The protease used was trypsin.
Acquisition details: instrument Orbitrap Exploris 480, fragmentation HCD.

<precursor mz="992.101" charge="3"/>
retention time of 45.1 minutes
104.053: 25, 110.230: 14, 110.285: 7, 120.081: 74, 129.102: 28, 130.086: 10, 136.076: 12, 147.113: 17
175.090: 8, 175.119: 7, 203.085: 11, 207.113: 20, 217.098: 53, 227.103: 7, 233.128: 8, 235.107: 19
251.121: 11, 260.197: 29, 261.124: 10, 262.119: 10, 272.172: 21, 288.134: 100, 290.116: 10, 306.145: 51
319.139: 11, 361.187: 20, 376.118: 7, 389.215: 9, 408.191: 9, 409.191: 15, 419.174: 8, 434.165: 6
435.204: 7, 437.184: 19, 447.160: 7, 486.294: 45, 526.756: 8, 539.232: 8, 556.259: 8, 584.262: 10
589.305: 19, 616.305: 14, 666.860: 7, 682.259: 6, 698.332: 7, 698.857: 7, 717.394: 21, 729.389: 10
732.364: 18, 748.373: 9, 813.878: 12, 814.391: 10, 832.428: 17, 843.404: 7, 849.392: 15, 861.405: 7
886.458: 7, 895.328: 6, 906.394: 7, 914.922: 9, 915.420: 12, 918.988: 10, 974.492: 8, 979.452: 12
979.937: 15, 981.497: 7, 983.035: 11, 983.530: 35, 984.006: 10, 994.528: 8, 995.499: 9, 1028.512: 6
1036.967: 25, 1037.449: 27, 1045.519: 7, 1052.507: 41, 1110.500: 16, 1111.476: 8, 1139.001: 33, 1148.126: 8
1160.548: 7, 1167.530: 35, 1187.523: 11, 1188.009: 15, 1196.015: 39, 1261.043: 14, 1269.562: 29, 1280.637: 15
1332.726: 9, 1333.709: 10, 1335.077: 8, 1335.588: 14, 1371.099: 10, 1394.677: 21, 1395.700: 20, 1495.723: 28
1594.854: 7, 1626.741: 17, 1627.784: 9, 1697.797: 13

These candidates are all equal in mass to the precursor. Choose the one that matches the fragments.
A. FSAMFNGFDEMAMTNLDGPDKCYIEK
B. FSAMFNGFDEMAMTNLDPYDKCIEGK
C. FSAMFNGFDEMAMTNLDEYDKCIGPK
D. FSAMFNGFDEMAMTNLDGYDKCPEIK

Candidate D, FSAMFNGFDEMAMTNLDGYDKCPEIK. Matched fragment ions of the b and y series: 25 for A, 24 for B, 24 for C and 30 for D.

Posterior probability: 0.99
Peak identities:
* 147.11 = y1
* 260.20 = y2
* 486.29 = y4
* 589.31 = y5
* 717.39 = y6
* 832.43 = y7
* 995.50 = y8
* 1052.51 = y9
* 526.76 = y9^2
* 1167.53 = y10
* 1280.64 = y11
* 1394.68 = y12
* 1495.72 = y13
* 748.37 = y13^2
* 1626.74 = y14
* 813.88 = y14^2
* 1697.80 = y15
* 849.39 = y15^2
* 914.92 = y16^2
* 979.45 = y17^2
* 1036.97 = y18^2
* 1110.50 = y19^2
* 1139.00 = y20^2
* 1196.02 = y21^2
* 1269.56 = y22^2
* 1335.08 = y23^2
* 235.11 = b2
* 306.15 = b3
* 437.18 = b4
* 584.26 = b5
* 129.10 = y1-H2O
* 130.09 = y1-NH3
* 906.39 = y16-NH3^2
* 1187.52 = y21-NH3^2
* 1261.04 = y22-NH3^2
* 217.10 = b2-H2O
* 288.13 = b3-H2O
* 419.17 = b4-H2O
* 207.11 = a2
* 409.19 = a4
* 556.26 = a5
* 175.09 = int. AM-CO
* 203.09 = int. AM
* 227.10 = int. PE
* 262.12 = int. FN
* 290.12 = int. SAM
* 319.14 = int. FNG
* 376.12 = int. DEM
* 434.17 = int. NGFD
* 104.05 = M immonium
* 120.08 = F immonium
* 136.08 = Y immonium
* 915.42 = y16^2+i
* 1335.59 = y23^2+i